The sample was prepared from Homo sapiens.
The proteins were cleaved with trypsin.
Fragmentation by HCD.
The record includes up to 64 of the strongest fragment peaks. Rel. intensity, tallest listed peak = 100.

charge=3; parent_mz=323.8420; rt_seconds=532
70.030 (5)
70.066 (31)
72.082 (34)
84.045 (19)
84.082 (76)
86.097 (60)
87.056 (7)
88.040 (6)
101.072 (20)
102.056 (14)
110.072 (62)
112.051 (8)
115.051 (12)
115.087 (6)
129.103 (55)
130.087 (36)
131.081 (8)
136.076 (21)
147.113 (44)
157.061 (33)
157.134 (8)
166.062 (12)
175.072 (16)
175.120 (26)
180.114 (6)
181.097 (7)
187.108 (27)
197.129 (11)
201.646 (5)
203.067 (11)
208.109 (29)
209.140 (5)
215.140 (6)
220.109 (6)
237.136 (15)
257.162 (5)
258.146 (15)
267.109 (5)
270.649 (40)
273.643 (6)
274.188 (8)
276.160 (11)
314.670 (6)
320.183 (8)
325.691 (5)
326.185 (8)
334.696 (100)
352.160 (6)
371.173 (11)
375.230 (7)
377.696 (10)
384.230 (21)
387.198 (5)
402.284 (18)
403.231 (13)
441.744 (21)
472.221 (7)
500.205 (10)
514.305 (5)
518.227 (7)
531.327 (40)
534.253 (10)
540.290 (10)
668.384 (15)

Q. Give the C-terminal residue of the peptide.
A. K (lysine).

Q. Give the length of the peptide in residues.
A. 8 residues in total.

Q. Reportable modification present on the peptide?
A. No modifications to list.

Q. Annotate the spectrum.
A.
  147.113 y(1)+
  402.284 y(3)+
  201.646 y(3)++
  531.327 y(4)+
  668.384 y(5)+
  334.696 y(5)++
  384.230 y(6)++
  441.744 y(7)++
  203.067 b(2)+
  129.103 y(1)-H2O+
  130.087 y(1)-NH3+
  514.305 y(4)-NH3+
  257.162 y(4)-H2O++
  325.691 y(5)-H2O++
  326.185 y(5)-NH3++
  175.072 a(2)+
  352.160 internal-DVH
  72.082 immonium V
  84.045 immonium E-H2O
  84.082 immonium K-NH3
  88.040 immonium D
  102.056 immonium E
  110.072 immonium H

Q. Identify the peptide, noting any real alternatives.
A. SDVHEVRK, 0.99